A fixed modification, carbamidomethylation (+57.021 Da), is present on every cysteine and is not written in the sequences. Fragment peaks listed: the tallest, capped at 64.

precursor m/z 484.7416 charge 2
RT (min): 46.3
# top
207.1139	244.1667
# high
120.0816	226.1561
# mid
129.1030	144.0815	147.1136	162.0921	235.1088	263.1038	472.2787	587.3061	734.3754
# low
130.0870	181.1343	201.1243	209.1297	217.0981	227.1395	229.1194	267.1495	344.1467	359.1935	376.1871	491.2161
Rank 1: SFFDLN(deam)PK, probability 99%
PTMs: deamidation on N6
Elemental formula: C46H65N9O14
Labelled peaks:
immonium F: 120.08
y1-H2O: 129.10
y1-NH3: 130.09
y1: 147.11
internal DL-CO: 201.12
a2: 207.11
b2-H2O: 217.10
y2-H2O: 226.16
y2-NH3: 227.14
internal DL: 229.12
b2: 235.11
y2: 244.17
internal FD: 263.10
internal DLN(deam): 344.15
y3: 359.19
internal FDL: 376.19
y4: 472.28
internal FDLN(deam): 491.22
y5: 587.31
y6: 734.38

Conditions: Source organism: Homo sapiens. Note that fragmentation was by HCD.